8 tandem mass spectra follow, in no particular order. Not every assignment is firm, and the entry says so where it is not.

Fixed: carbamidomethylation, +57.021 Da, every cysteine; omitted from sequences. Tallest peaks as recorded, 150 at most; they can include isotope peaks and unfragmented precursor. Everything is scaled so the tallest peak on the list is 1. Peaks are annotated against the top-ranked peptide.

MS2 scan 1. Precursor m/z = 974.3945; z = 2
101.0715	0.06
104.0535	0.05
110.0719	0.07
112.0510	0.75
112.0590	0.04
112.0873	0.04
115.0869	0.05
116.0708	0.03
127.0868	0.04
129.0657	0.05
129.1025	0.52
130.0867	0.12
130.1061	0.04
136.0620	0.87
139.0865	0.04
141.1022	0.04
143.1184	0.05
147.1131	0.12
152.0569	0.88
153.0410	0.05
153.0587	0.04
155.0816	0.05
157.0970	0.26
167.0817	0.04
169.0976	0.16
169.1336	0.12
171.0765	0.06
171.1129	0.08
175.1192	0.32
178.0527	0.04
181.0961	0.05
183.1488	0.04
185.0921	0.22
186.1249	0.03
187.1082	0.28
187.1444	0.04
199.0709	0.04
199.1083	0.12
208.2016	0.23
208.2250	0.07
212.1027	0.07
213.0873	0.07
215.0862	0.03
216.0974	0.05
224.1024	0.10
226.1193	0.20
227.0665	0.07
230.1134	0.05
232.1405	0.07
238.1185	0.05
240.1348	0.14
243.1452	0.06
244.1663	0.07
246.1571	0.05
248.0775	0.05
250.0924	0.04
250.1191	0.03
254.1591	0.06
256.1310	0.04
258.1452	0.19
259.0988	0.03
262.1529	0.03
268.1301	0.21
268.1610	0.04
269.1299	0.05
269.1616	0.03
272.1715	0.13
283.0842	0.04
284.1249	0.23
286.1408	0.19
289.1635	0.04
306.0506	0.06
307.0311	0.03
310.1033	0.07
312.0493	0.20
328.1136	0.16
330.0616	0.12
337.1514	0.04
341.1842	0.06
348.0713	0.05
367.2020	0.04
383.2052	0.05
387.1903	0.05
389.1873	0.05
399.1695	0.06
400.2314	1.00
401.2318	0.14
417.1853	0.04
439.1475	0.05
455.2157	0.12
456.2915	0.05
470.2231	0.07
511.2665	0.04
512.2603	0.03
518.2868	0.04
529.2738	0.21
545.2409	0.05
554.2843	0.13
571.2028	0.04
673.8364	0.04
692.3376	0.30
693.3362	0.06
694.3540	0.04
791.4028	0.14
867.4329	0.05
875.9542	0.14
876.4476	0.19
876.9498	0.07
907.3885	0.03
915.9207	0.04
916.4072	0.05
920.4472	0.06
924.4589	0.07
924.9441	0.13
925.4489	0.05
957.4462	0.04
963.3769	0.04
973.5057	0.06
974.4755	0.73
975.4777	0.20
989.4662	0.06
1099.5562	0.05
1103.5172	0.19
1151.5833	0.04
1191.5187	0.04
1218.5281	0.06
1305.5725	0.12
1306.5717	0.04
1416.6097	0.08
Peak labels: y1+ = 175.1192 | y2+ = 232.1405 | y4+ = 400.2314 | y5+ = 529.2738 | y6+ = 692.3376 | y7+ = 791.4028 | y8+ = 920.4472 | b2+ = 185.0921 | b3+ = 286.1408 | b4+ = 417.1853 | b5+ = 545.2409 | y4-NH3+ = 383.2052 | y5-H2O+ = 511.2665 | y9-H3PO4+ = 989.4662 | y10-H3PO4+ = 1103.5172 | y12-H3PO4+ = 1305.5725 | b2-H2O+ = 167.0817 | b3-H2O+ = 268.1301 | b4-H2O+ = 399.1695 | a2+ = 157.0970 | a3+ = 258.1452 | a4+ = 389.1873 | internal PAG = 226.1193 | immonium Q = 101.0715 | immonium M = 104.0535 | immonium R-NH3 = 112.0873 | b3-H2O+ M+1 = 269.1299 | y4+ M+1 = 401.2318 | y6+ M+1 = 693.3362 | y12-H3PO4+ M+1 = 1306.5717
Rank 1: SPTMQSDNS(ph)EVYEPAGR
Probability: 0.98
Mass error: +1.4 ppm; Intensity explained: 30%

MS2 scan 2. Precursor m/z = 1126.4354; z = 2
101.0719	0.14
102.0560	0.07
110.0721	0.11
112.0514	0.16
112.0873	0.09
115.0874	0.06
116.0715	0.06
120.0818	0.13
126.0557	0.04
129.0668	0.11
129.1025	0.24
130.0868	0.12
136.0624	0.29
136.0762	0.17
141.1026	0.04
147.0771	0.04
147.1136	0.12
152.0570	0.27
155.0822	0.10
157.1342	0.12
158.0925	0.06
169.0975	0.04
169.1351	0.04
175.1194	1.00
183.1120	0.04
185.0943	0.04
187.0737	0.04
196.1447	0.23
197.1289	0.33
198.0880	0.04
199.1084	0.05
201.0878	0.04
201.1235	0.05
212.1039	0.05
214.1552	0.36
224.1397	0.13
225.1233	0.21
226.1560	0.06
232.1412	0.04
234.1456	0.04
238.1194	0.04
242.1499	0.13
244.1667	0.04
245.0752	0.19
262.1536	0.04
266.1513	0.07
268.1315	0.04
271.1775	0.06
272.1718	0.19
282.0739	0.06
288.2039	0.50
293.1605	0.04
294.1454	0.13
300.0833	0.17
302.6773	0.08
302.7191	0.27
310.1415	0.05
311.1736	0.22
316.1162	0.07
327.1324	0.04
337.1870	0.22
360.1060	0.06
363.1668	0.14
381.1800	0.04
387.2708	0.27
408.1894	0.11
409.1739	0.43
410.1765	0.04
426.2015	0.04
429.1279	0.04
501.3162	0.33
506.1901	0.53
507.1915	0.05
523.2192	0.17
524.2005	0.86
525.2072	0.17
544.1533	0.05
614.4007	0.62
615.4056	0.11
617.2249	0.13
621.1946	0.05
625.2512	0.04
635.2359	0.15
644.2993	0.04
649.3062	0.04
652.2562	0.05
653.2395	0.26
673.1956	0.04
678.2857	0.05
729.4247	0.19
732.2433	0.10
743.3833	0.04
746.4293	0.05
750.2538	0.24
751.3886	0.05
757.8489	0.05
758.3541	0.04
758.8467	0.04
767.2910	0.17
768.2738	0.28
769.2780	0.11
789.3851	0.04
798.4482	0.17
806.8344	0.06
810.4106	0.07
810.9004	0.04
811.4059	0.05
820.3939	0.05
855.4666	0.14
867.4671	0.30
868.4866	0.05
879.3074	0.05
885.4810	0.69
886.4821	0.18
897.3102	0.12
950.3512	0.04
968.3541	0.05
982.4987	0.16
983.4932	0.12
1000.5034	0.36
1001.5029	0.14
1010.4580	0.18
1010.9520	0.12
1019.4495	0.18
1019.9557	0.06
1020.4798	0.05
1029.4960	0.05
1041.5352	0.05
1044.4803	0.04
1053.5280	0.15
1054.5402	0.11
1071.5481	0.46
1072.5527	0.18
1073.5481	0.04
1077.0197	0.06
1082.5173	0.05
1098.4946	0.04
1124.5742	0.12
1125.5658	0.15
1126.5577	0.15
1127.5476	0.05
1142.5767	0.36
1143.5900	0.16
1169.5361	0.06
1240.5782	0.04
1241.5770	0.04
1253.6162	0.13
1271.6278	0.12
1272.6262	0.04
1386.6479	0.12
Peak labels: y1+ = 175.1194 | y2+ = 288.2039 | y3+ = 387.2708 | y4+ = 501.3162 | y5+ = 614.4007 | y6+ = 729.4247 | y9+ = 1098.4946 | y10+ = 1169.5361 | y11+ = 1240.5782 | b2+ = 242.1499 | y1-NH3+ = 158.0925 | y2-NH3+ = 271.1775 | y7-H3PO4+ = 798.4482 | y8-H3PO4+ = 885.4810 | y9-H3PO4+ = 1000.5034 | y10-H3PO4+ = 1071.5481 | y11-H3PO4+ = 1142.5767 | y12-H3PO4+ = 1271.6278 | y13-H3PO4+ = 1386.6479 | b2-H2O+ = 224.1397 | b2-NH3+ = 225.1233 | b3-H3PO4+ = 311.1736 | b4-H3PO4+ = 426.2015 | b5-H2O+ = 621.1946 | a1+ = 101.0719 | a2+ = 214.1552 | internal AD = 187.0737 | internal EA = 201.0878 | internal DE = 245.0752 | internal DEA = 316.1162 | internal DDE = 360.1060 | immonium E = 102.0560 | immonium R-NH3 = 112.0873 | y5+ M+1 = 615.4056 | y8-H3PO4+ M+1 = 886.4821 | y9-H3PO4+ M+1 = 1001.5029 | y10-H3PO4+ M+1 = 1072.5527 | y10-H3PO4+ M+2 = 1073.5481 | y11-H3PO4+ M+1 = 1143.5900 | y11+ M+1 = 1241.5770 | y12-H3PO4+ M+1 = 1272.6262
Rank 1: QLS(ph)DDEDEAADSS(ph)DLNVLR
Probability: 0.85
Other contenders: QLS(ph)DDEDEAADS(ph)SDLNVLR (confidence 0.10)
Too few site-determining ions to place the modification firmly.
Mass error: -0.2 ppm; Intensity explained: 40%

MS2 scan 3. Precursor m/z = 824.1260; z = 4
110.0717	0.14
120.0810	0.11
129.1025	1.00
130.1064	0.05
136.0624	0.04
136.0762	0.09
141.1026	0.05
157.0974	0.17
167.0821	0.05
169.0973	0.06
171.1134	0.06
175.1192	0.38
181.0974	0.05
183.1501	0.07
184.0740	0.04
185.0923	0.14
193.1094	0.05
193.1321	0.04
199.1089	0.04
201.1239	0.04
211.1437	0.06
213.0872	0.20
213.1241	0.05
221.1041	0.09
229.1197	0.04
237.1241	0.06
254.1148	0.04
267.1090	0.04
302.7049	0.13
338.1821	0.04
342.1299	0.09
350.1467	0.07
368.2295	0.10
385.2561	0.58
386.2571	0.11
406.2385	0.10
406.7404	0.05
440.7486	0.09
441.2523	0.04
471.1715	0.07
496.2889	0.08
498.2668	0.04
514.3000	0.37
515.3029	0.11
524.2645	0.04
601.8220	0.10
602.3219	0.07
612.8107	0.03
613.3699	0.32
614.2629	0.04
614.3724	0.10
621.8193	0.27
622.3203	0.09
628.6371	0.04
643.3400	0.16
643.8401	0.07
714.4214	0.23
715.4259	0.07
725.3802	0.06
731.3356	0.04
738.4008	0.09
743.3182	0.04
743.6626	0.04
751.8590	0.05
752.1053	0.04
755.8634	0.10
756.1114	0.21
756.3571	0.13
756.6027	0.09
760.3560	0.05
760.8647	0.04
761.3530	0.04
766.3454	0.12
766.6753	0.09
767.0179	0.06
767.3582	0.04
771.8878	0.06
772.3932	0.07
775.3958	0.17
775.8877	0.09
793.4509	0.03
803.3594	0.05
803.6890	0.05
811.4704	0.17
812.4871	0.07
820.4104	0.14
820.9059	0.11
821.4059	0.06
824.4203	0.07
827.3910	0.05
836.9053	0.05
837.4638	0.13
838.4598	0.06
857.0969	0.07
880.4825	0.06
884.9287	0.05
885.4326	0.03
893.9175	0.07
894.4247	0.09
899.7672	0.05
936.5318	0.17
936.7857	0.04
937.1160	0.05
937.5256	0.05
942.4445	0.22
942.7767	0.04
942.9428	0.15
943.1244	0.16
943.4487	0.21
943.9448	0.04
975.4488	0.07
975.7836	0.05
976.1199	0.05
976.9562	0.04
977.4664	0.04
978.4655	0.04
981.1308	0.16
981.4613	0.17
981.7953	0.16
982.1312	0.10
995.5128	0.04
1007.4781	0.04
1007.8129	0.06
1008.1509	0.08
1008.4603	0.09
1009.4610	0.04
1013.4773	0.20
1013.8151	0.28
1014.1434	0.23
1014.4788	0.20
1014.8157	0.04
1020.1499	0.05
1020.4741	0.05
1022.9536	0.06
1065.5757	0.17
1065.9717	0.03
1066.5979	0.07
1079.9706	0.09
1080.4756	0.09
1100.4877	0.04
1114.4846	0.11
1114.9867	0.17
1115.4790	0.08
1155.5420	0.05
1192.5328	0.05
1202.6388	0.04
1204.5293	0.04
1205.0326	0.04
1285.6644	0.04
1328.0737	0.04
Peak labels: -
Rank 1: unidentified

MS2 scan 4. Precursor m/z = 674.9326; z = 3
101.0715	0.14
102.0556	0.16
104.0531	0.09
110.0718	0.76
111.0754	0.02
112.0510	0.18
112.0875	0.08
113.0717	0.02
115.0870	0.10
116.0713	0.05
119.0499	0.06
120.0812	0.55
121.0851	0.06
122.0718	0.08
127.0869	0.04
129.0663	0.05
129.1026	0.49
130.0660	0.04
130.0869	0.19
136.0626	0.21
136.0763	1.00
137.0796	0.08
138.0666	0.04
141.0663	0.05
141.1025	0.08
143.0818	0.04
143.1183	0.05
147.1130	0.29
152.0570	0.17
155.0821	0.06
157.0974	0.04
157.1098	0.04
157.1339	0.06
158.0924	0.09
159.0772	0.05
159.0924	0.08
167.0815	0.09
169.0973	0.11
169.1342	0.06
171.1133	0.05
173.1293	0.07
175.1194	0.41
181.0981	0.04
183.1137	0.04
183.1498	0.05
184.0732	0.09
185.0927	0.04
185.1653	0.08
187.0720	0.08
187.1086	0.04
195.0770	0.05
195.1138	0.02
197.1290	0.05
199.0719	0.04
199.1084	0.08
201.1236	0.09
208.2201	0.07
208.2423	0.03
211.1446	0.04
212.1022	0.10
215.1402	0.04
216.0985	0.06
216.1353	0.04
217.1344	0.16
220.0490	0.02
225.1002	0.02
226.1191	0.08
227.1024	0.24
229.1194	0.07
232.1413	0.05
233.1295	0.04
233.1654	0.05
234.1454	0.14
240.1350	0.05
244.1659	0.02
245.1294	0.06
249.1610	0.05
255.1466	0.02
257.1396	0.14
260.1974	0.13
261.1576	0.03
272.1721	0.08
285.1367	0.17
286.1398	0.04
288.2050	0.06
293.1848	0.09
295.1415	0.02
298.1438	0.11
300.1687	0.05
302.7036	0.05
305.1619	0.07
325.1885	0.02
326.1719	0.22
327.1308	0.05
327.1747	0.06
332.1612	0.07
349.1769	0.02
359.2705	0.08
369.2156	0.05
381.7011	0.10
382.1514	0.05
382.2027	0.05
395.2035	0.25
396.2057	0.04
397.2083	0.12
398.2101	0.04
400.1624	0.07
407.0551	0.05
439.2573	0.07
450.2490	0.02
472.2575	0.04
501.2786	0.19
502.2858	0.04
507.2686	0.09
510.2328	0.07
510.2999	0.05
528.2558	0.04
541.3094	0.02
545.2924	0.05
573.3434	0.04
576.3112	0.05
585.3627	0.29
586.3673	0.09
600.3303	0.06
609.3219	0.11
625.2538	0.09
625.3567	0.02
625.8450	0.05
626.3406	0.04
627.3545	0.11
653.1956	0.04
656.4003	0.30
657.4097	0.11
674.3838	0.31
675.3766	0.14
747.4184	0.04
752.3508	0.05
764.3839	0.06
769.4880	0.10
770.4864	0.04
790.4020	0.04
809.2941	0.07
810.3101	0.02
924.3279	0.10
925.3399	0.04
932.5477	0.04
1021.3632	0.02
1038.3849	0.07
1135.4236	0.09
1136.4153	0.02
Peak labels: y1+ = 175.1194 | y2+ = 232.1413 | y3+ = 395.2035 | y4+ = 510.2328 | y5+ = 625.2538 | b2+ = 285.1367 | b3+ = 400.1624 | b4+ = 528.2558 | y1-H2O+ = 157.1098 | y1-NH3+ = 158.0924 | y8-H3PO4+ = 924.3279 | y9-H3PO4+ = 1038.3849 | y10-H3PO4+ = 1135.4236 | b3-H2O+ = 382.1514 | b5-H2O+ = 609.3219 | b5-H2O++ = 305.1619 | a2+ = 257.1396 | internal PND = 327.1308 | immonium H = 110.0718 | immonium R-NH3 = 112.0875 | immonium F = 120.0812 | immonium Y = 136.0763 | immonium H M+1 = 111.0754 | immonium F M+1 = 121.0851 | immonium Y M+1 = 137.0796 | b2+ M+1 = 286.1398 | y3+ M+1 = 396.2057 | y8-H3PO4+ M+1 = 925.3399 | y10-H3PO4+ M+1 = 1136.4153
Rank 1: HFDKVYPNDS(ph)DDDYGR
Probability: 0.98
Mass error: -1.6 ppm; Intensity explained: 32%

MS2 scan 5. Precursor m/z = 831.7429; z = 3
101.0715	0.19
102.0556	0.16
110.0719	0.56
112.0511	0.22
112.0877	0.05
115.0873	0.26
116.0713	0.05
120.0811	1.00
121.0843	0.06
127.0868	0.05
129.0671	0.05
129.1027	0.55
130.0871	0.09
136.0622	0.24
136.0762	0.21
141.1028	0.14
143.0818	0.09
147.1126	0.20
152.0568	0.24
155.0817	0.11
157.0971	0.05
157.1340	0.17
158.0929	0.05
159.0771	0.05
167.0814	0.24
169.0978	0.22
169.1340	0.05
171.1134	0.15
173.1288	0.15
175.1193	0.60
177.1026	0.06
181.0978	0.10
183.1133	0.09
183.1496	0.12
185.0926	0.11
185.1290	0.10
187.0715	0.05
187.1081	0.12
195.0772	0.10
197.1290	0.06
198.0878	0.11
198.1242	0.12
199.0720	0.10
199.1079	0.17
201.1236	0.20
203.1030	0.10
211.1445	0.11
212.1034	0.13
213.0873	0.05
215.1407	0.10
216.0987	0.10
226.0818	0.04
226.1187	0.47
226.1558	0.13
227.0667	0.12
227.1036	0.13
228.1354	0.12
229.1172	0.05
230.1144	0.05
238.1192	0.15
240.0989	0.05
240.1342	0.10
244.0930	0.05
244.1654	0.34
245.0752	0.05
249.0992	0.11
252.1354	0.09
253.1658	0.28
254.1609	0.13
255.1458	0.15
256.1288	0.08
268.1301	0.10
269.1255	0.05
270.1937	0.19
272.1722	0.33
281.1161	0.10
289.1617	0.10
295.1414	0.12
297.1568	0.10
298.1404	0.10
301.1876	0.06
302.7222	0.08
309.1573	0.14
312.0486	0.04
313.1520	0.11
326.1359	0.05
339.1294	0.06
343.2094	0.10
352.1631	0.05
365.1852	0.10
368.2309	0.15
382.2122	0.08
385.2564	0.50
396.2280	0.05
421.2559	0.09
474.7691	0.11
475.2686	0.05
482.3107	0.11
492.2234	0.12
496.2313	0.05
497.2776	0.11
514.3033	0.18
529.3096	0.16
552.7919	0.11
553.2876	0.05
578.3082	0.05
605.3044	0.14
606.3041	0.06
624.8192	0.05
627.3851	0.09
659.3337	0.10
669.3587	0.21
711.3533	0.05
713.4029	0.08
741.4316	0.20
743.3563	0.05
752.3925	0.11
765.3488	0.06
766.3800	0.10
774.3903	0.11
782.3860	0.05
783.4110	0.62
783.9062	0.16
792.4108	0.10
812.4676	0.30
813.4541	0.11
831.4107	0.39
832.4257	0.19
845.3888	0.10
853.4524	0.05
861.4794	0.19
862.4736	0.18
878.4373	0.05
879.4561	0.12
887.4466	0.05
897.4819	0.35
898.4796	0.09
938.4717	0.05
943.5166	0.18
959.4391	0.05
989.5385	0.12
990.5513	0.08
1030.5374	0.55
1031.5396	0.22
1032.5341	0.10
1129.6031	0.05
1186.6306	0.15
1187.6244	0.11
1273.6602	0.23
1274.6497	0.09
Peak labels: y1+ = 175.1193 | y3+ = 385.2564 | y4+ = 514.3033 | y5+ = 627.3851 | y6+ = 741.4316 | y7+ = 812.4676 | y8+ = 943.5166 | y9+ = 1030.5374 | y10+ = 1129.6031 | y11+ = 1186.6306 | y12+ = 1273.6602 | b2+ = 270.1937 | b7+ = 713.4029 | y1-NH3+ = 158.0929 | y3-NH3+ = 368.2309 | y4-NH3+ = 497.2776 | b2-NH3+ = 253.1658 | b2-NH3++ = 127.0868 | b9-H3PO4+ = 897.4819 | b16-H3PO4++ = 792.4108 | internal PQS-H2O = 295.1414 | internal PQS = 313.1520 | immonium Q = 101.0715 | immonium E = 102.0556 | immonium R-NH3 = 112.0877 | b9-H3PO4+ M+1 = 898.4796 | y9+ M+1 = 1031.5396 | y9+ M+2 = 1032.5341 | y11+ M+1 = 1187.6244 | y12+ M+1 = 1274.6497
Rank 1: LRPTSGTTT(ph)PQSGVSMANLEPLR
Probability: 0.65
Other contenders: LRPTSGTT(ph)TPQSGVSMANLEPLR (confidence 0.25)
Too few site-determining ions to place the modification firmly.

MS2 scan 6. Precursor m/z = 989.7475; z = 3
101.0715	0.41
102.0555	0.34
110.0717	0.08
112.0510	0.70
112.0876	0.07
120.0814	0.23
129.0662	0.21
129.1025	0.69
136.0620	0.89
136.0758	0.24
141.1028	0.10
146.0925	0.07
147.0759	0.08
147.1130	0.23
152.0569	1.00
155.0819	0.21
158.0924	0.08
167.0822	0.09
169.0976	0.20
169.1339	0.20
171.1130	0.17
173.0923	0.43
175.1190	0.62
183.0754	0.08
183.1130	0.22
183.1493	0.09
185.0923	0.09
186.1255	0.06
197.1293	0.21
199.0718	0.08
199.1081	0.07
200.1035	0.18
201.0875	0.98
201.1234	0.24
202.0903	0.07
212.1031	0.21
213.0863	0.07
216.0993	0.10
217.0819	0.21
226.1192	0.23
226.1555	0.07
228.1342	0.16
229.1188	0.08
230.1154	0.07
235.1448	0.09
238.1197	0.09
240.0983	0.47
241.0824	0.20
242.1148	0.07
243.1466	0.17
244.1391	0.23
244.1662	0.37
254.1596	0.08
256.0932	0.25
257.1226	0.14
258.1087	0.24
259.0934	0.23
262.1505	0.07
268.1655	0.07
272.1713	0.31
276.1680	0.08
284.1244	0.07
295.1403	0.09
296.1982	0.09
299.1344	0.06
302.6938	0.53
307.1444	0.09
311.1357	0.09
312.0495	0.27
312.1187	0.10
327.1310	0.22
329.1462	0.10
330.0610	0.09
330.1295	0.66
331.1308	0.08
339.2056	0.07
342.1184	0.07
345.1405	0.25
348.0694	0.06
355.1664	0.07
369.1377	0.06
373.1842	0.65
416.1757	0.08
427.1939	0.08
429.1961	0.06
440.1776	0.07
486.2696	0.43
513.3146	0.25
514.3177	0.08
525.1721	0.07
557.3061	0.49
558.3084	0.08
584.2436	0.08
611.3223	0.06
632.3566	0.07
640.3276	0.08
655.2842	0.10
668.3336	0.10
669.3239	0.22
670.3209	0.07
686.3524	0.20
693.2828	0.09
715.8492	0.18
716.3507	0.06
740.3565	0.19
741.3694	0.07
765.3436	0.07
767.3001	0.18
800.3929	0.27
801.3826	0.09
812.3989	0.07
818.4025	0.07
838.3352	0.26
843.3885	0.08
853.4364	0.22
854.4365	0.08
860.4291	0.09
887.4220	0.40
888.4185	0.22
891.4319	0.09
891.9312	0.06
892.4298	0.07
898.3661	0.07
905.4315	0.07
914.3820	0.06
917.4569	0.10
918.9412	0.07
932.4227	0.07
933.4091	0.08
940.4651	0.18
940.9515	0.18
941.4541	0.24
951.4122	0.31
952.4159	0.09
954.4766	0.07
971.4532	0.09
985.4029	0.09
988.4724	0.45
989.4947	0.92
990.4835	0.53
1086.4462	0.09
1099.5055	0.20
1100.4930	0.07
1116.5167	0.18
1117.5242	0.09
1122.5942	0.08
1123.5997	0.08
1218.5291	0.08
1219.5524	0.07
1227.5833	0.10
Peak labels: y1+ = 175.1190 | y2+ = 342.1184 | y4+ = 584.2436 | y5+ = 655.2842 | y7+ = 898.3661 | y8+ = 985.4029 | y9+ = 1086.4462 | y19++ = 1100.4930 | b2+ = 243.1466 | b4+ = 525.1721 | b6+ = 767.3001 | b7+ = 838.3352 | b8+ = 951.4122 | y1-NH3+ = 158.0924 | y2-H3PO4+ = 244.1391 | y3-H3PO4+ = 373.1842 | y4-H3PO4+ = 486.2696 | y5-H3PO4+ = 557.3061 | y6-H3PO4+ = 686.3524 | y7-H3PO4+ = 800.3929 | y8-H3PO4+ = 887.4220 | y10-H3PO4+ = 1116.5167 | b2-NH3+ = 226.1192 | b4-H3PO4+ = 427.1939 | b6-H3PO4+ = 669.3239 | b7-H3PO4+ = 740.3565 | b8-H3PO4+ = 853.4364 | b8-H2O+ = 933.4091 | b9-H3PO4+ = 940.4651 | internal EQA-H2O = 311.1357 | internal AEE-H2O = 312.1187 | internal SEQ-H2O = 327.1310 | internal EQA = 329.1462 | internal AEE = 330.1295 | internal SNE = 331.1308 | internal SEQ = 345.1405 | internal SEQA = 416.1757 | internal DLEA = 429.1961 | immonium Q = 101.0715 | immonium E = 102.0555 | immonium R-NH3 = 112.0876 | y5-H3PO4+ M+1 = 558.3084 | b6-H3PO4+ M+1 = 670.3209 | b7-H3PO4+ M+1 = 741.3694 | y7-H3PO4+ M+1 = 801.3826 | b8-H3PO4+ M+1 = 854.4365 | y8-H3PO4+ M+1 = 888.4185 | b9-H3PO4+ M+1 = 941.4541 | b8+ M+1 = 952.4159 | y10-H3PO4+ M+1 = 1117.5242
Rank 1: KNS(ph)DLEALSEQAEEQQTSNEALES(ph)R at M+1
Probability: 0.95
Intensity explained: 35%

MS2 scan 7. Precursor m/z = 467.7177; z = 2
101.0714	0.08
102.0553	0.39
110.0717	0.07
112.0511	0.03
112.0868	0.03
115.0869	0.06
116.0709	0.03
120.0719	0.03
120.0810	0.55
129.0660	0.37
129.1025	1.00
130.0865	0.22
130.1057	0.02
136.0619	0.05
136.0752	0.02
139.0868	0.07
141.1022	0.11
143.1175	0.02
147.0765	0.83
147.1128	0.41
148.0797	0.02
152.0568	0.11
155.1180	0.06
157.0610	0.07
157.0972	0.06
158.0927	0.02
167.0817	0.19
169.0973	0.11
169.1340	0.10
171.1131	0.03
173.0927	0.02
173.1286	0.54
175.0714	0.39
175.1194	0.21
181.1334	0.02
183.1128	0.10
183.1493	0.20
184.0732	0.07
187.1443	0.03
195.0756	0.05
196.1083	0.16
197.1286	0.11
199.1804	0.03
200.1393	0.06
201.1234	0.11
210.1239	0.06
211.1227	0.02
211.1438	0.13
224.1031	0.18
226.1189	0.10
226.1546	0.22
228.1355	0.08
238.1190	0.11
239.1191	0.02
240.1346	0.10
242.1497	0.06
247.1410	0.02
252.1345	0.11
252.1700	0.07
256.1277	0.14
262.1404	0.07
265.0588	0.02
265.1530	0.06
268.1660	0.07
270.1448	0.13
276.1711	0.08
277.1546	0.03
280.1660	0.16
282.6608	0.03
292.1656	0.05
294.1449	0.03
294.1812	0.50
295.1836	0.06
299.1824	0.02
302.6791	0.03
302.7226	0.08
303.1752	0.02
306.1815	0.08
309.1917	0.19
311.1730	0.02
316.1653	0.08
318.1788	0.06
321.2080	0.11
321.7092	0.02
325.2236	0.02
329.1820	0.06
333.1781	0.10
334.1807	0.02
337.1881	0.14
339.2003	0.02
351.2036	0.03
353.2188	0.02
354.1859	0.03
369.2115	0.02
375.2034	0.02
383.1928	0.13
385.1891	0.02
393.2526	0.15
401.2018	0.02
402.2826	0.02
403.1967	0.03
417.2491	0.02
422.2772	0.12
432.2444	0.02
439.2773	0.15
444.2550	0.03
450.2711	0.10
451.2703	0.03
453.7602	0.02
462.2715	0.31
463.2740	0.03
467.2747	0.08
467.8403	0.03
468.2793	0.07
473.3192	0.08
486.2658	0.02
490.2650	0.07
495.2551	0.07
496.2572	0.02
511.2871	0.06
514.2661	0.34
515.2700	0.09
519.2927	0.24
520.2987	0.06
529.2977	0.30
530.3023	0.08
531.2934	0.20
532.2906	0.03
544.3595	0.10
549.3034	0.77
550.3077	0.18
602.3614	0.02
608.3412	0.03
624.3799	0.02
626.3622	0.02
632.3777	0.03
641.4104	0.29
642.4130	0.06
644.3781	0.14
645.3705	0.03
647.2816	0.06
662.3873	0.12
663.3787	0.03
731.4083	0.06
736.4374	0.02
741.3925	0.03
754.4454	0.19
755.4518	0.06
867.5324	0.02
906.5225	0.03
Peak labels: y1+ = 147.1128 | y2+ = 294.1812 | y3+ = 393.2526 | y5+ = 647.2816 | b2+ = 175.0714 | y1-H2O+ = 129.1025 | y1-NH3+ = 130.0865 | y2-H2O+ = 276.1711 | y2-NH3+ = 277.1546 | y4-H3PO4+ = 462.2715 | y5-H3PO4+ = 549.3034 | y6-H3PO4+ = 662.3873 | b2-H2O+ = 157.0610 | b3-H2O+ = 270.1448 | a2+ = 147.0765 | immonium F = 120.0810 | y1-H2O+ M+1 = 130.1057 | a2+ M+1 = 148.0797 | y2+ M+1 = 295.1836 | y4-H3PO4+ M+1 = 463.2740 | y5-H3PO4+ M+1 = 550.3077
Rank 1: SSISS(ph)VFK
Probability: 0.80
Other contenders: SSIS(ph)SVFK (confidence 0.15)
Too few site-determining ions to place the modification firmly.

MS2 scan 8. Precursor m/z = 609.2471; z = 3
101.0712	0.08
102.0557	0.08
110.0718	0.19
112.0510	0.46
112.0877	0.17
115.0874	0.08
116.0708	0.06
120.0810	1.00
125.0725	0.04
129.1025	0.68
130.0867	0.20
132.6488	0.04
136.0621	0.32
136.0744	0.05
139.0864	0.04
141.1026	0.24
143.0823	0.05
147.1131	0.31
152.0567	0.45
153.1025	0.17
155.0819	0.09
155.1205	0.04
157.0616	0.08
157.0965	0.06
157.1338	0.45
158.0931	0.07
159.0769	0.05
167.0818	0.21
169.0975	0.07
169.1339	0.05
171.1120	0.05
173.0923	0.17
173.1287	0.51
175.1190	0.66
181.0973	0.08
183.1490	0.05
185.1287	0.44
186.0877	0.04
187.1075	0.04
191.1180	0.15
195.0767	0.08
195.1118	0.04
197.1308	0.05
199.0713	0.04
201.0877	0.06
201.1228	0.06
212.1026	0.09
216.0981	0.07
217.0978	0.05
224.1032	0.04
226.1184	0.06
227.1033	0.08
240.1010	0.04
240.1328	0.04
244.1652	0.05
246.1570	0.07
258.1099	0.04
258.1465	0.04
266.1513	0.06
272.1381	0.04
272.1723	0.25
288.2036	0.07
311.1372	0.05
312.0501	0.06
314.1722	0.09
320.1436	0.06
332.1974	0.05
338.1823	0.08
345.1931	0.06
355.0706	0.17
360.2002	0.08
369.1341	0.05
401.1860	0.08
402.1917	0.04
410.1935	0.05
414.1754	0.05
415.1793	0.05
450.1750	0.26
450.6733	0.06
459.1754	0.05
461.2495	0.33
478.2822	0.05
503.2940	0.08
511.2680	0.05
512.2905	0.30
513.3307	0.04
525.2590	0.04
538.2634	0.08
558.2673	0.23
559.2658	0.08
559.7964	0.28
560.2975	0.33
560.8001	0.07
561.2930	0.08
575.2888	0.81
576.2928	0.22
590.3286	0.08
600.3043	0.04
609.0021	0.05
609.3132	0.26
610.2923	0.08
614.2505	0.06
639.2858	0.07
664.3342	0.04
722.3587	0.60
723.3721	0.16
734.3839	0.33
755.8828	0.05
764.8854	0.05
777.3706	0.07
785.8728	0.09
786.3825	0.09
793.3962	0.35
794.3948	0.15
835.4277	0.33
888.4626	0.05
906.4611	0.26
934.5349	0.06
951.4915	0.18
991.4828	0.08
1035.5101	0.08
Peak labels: y1+ = 175.1190 | y2+ = 246.1570 | y3+ = 360.2002 | y4+ = 461.2495 | y5+ = 575.2888 | y6+ = 722.3587 | y7+ = 793.3962 | y9+ = 991.4828 | y1-NH3+ = 158.0931 | y5-NH3+ = 558.2673 | b2-H3PO4+ = 157.0616 | b6-H3PO4++ = 369.1341 | immonium Q = 101.0712 | immonium E = 102.0557 | immonium R-NH3 = 112.0877 | immonium F = 120.0810 | y5-NH3+ M+1 = 559.2658 | y5+ M+1 = 576.2928 | y6+ M+1 = 723.3721 | y7+ M+1 = 794.3948
Rank 1: S(ph)SEQRS(ph)PTAFNTNAR
Probability: 0.50
Other contenders: SS(ph)EQRS(ph)PTAFNTNAR (confidence 0.45)
Too few site-determining ions to place the modification firmly.

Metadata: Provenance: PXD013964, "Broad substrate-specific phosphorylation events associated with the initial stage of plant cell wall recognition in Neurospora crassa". The sample originates from Neurospora crassa. What were the spectra measured on? Q Exactive.